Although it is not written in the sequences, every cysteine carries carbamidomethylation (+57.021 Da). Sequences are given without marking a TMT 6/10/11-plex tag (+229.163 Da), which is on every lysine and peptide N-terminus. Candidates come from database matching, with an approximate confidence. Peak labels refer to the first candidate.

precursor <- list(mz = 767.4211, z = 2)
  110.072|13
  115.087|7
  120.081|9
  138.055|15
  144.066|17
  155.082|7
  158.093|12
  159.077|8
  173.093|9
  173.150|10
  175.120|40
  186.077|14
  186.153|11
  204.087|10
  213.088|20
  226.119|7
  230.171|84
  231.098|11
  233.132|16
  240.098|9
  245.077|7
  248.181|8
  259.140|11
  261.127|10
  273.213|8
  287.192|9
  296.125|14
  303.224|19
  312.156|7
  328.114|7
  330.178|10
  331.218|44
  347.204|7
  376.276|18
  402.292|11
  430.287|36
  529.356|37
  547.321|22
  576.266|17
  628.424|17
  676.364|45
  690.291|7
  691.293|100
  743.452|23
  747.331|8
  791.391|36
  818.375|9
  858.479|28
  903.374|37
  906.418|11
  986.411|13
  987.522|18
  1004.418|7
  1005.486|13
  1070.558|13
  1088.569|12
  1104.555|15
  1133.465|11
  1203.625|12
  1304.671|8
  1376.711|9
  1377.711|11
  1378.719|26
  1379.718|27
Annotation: 155.082 (int AT-H2O), 158.093 (y_1-NH3), 173.093 (int AT), 175.120 (y_1), 213.088 (int ET-H2O), 230.171 (whole tag), 231.098 (int ET), 245.077 (int N(deam)E), 259.140 (y_2-NH3), 303.224 (a_1), 330.178 (y_3-NH3), 331.218 (b_1), 347.204 (y_3), 402.292 (a_2), 430.287 (b_2), 529.356 (b_3), 547.321 (y_5), 628.424 (b_4), 676.364 (y_6), 743.452 (b_5), 791.391 (y_7), 858.479 (b_6), 906.418 (y_8), 987.522 (b_7), 1005.486 (y_9), 1070.558 (b_8-H2O), 1088.569 (b_8), 1104.555 (y_10), 1203.625 (y_11)
Putative peptide: TVVVDN(deam)ETVATR
Posterior probability: 99%
Elemental formula: C62[13C]4H113N16[15N]O24 | Error: +1.8 ppm | Bond coverage: 10 of 11 | Taxon: Mus musculus | Neutral mass: 1532.828 Da

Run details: Sample species: Mus musculus. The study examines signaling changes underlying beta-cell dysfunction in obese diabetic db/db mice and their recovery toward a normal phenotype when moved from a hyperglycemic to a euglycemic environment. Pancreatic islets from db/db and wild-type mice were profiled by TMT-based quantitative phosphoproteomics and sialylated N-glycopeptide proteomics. Conditions of this sample: strain: C57BL/6J; material: pancreatic islets.